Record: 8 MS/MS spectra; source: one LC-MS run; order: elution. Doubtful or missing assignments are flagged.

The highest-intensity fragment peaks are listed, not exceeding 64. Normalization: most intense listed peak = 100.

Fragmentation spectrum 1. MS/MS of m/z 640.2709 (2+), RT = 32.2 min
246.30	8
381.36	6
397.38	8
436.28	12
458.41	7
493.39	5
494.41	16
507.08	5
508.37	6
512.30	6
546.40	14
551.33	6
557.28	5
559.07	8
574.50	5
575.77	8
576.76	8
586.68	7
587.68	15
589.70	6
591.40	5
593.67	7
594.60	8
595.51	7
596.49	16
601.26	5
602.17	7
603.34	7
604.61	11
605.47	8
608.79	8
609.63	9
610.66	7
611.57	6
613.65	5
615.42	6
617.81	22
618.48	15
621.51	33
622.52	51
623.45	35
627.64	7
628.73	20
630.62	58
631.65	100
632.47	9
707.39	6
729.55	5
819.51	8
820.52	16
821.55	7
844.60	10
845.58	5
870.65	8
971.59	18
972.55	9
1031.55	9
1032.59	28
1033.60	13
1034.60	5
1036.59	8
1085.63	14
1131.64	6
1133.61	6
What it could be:
- (+57.02)-HNTYGVDC(+57.02)EK (possible)
- H(+57.02)NTYGVDC(+57.02)EK (possible)
Positional isomers that this scan does not fully resolve.
Source protein: Laminin subunit gamma-1 (LAMC1, P11047)
Explained peaks (best match):
- precursor-H2O²⁺, 631.65
- b5, 630.62
- y8, 971.59
- y9, 1085.63
- y3, 436.28
- b7, 844.60
- y8 M+1, 972.55
- y7, 870.65
- b9, 1133.61
- y4, 551.33
- y6, 707.39
- b6, 729.55
- b7 M+1, 845.58

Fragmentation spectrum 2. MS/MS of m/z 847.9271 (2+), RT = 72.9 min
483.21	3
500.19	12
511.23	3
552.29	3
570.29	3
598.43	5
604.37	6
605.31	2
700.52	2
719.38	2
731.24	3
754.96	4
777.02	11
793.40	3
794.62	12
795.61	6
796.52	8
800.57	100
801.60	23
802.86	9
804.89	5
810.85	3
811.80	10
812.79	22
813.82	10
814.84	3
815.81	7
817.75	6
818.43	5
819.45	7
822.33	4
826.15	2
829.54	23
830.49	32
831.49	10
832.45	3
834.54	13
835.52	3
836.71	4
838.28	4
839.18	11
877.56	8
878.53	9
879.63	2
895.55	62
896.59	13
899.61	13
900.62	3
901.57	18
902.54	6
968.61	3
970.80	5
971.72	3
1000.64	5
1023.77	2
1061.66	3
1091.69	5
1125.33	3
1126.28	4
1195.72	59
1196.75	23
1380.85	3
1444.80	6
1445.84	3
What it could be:
- DAQGQPQAVPVSGD(+57.02)LR (unlikely)
Explained peaks:
- y7, 800.57
- b9, 895.55
- y11, 1195.72
- y7 M+1, 801.60
- y11 M+1, 1196.75
- b9 M+1, 896.59
- y8, 899.61
- b5, 500.19
- precursor-H2O²⁺, 839.18
- b9-NH3, 878.53
- b9-H2O, 877.56
- b8, 796.52
- y5, 604.37
- b11, 1091.69
- y11²⁺, 598.43
- y14²⁺, 754.96
- y8 M+1, 900.62
- b5-NH3, 483.21
- y13, 1380.85
- b9-NH3 M+1, 879.63
- y5 M+1, 605.31

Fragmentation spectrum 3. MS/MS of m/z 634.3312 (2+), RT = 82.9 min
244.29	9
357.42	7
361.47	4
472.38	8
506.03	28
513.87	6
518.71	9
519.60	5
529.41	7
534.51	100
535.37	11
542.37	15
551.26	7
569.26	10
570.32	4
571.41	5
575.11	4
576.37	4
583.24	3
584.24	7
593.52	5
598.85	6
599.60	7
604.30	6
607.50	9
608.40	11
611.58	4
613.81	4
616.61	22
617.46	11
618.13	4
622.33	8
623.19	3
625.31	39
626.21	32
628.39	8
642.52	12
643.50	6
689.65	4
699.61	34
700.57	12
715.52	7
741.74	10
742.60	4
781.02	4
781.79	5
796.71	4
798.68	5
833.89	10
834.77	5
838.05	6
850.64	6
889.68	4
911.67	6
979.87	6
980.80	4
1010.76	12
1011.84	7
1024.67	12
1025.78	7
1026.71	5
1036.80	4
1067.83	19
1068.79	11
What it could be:
- AEGPDVAVD(+57.02)LPK (likely)
- AEGPD(+57.02)VAVDLPK (unlikely)
Positional isomers that this scan does not fully resolve.
Explained peaks (best match):
- y10²⁺, 534.51
- precursor-H2O²⁺, 625.31
- y6, 699.61
- y9²⁺, 506.03
- y10, 1067.83
- y6 M+1, 700.57
- y9, 1010.76
- b10, 1024.67
- y10 M+1, 1068.79
- b6, 569.26
- y2, 244.29
- y5, 628.39
- b7-H2O, 622.33
- y9 M+1, 1011.84
- b6-H2O, 551.26
- b10 M+1, 1025.78
- y4, 529.41
- y3, 357.42
- b9, 911.67
- y7, 798.68
- y5-NH3, 611.58
- b6 M+1, 570.32
- b7-H2O M+1, 623.19

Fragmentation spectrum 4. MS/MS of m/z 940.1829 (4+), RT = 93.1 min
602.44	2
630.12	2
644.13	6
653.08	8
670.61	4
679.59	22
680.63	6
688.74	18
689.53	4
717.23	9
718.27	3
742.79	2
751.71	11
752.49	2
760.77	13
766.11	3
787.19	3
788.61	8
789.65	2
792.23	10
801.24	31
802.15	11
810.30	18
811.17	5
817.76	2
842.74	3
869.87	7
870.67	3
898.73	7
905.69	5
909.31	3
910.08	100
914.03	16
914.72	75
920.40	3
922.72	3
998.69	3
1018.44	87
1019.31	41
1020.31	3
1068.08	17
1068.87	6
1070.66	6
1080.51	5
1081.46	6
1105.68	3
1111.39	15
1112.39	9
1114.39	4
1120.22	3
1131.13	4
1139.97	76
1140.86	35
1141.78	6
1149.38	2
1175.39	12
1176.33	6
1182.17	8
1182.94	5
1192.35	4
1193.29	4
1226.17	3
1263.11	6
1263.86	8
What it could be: none found

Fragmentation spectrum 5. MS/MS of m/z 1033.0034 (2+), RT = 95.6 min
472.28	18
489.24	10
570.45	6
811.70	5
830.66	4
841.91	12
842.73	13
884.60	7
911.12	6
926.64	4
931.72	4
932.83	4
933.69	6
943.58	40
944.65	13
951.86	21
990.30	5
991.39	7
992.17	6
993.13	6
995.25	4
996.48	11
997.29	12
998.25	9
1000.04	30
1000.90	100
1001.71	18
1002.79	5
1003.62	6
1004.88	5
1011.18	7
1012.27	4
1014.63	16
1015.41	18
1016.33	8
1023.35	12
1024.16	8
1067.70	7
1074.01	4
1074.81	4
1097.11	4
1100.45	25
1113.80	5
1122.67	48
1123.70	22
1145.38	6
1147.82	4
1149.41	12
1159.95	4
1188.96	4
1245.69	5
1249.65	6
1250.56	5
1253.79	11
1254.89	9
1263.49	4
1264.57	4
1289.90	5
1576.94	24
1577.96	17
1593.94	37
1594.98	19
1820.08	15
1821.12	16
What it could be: unknown

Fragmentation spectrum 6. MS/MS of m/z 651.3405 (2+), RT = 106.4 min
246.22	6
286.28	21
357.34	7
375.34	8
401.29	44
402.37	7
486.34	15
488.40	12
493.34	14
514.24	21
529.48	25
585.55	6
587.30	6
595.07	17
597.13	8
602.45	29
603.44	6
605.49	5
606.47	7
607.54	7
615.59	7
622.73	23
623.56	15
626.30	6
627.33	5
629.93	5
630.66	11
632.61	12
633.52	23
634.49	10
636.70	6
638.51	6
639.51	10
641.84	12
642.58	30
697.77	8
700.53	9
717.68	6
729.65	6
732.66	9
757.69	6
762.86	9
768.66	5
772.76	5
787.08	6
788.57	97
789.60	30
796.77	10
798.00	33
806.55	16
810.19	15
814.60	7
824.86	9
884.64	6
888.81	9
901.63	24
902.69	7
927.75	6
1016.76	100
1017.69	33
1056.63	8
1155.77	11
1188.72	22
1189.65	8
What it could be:
- ID(+57.02)DIWNLEVK (likely)
- (+57.02)-IDDIWNLEVK (unlikely)
Positional isomers that this scan does not fully resolve.
Source protein: Apolipoprotein B-100 (APOB, P04114)
Explained peaks (best match):
- y8, 1016.76
- y6, 788.57
- b3, 401.29
- y8 M+1, 1017.69
- precursor-H2O²⁺, 642.58
- y6 M+1, 789.60
- y5, 602.45
- y7, 901.63
- y9, 1188.72
- b4, 514.24
- b2, 286.28
- y9²⁺, 595.07
- a4, 486.34
- y4, 488.40
- b9, 1155.77
- b5, 700.53
- y9 M+1, 1189.65
- y3, 375.34
- b8, 1056.63
- y7 M+1, 902.69
- b6, 814.60
- b3 M+1, 402.37
- y3-H2O, 357.34
- y5 M+1, 603.44
- y2, 246.22
- y7-NH3, 884.64

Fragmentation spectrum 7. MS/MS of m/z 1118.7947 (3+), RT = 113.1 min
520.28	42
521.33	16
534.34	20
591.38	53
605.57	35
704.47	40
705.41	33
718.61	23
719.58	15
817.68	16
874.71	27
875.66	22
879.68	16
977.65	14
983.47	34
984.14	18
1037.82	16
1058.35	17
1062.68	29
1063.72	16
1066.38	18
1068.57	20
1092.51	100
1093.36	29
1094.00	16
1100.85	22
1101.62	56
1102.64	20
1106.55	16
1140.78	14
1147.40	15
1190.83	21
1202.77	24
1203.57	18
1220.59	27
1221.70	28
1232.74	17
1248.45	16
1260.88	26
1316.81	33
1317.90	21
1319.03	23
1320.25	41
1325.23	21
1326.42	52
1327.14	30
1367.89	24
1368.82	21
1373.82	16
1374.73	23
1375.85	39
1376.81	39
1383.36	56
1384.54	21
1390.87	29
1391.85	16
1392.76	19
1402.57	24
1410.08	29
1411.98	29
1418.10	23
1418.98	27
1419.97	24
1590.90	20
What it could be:
- C(+57.02)TC(+57.02)DPAGSQNEGIC(+71.04)DSYTDFSTGLIAGQC(+57.02)R (unlikely)
Explained peaks:
- y5, 591.38
- b24²⁺, 1326.42
- y4, 520.28
- y6, 704.47
- y11²⁺, 605.57
- y26²⁺, 1410.08
- y10, 1062.68
- b11, 1220.59
- y8, 874.71
- b26²⁺, 1418.10
- b21²⁺, 1190.83
- b29²⁺, 1590.90
- y4 M+1, 521.33
- b25-H2O²⁺, 1373.82
- y7, 817.68
- y10 M+1, 1063.72
- b20²⁺, 1147.40

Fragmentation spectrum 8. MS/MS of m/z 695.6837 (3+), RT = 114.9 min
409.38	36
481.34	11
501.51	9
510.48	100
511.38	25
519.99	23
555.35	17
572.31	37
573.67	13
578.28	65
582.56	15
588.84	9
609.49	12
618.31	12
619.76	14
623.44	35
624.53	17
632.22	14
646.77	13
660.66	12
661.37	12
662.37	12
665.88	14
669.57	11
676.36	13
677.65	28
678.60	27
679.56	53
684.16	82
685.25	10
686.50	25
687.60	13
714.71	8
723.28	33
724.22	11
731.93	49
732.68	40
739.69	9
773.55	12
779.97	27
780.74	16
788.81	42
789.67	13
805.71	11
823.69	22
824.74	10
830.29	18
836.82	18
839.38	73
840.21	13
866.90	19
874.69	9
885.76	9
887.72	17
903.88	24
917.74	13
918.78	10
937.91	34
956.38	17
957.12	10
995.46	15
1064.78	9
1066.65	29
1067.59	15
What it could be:
- C(+39.99)PLPGTAKEEPVEALTFSR (likely)
Explained peaks:
- y4 or y9²⁺, 510.48
- b16²⁺, 839.38
- y16³⁺, 578.28
- b14²⁺, 731.93
- b15²⁺, 788.81
- y3, 409.38
- y5, 623.44
- b10, 1066.65
- y7, 823.69
- y16²⁺, 866.90
- y5 M+1, 624.53
- b18²⁺, 956.38
- b11²⁺, 582.56
- b10 M+1, 1067.59
- b12²⁺, 632.22
- b6, 609.49
- y7 M+1, 824.74

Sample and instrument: The sample was obtained from Homo sapiens. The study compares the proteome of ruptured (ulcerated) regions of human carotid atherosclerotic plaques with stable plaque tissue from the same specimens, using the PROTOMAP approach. 100 µg protein extract separated on 10% SDS-PAGE; each lane cut into 22 bands, in-gel trypsin digestion; label-free LC-MS/MS on LTQ or LTQ Orbitrap Velos. Conditions of this sample: material: carotid atherosclerotic plaque tissue; clinical group: carotid atherosclerosis; method: SDS-PAGE in-gel tryptic digest, label-free LC-MS/MS; fraction: gel band 1. Enzyme: trypsin. MS2 fragmentation method: CID. Fragment m/z values are accurate only to about 0.5.